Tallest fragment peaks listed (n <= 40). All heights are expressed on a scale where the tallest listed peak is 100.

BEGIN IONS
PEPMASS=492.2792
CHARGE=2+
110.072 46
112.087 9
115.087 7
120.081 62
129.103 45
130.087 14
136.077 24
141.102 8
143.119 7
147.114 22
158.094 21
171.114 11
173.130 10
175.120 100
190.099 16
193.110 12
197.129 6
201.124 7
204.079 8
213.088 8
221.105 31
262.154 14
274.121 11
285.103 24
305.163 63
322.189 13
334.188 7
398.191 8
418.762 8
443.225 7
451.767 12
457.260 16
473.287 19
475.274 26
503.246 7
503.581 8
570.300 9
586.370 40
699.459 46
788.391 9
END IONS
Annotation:
110.07,imm H
112.09,imm R-17
158.09,y1-17
175.12,y1
221.11,b2-64
285.10,b2
334.19,b3-64
398.19,b3
418.76,y7^2
473.29,y4
586.37,y5
699.46,y6
First choice: M[Oxidation]HLLGQLR
Certainty: 99%
Other possibilities: none
Modifications: oxidation on M1; Intensity explained: 44%; Taxon: Homo sapiens; Measured neutral mass: 982.544 Da

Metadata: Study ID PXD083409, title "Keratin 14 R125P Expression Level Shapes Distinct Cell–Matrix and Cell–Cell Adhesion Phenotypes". The analysed material came from Homo sapiens. Cells grown 72 h, crosslinked with DTBP, lysed in RIPA, cell bodies washed off, adhesion complexes scraped, acetone-precipitated, in-gel trypsin digested; nanoLC-MS/MS (UltiMate 3000, Q Exactive HF, 60 min gradient), Mascot/Scaffold spectral counting. The sample: material: integrin adhesion complexes from keratinocytes; time: 72 h culture; extract: DTBP-crosslinked integrin adhesion complex isolation, in-gel trypsin digestion. Cleavage enzyme: trypsin. Instrument = Q Exactive HF.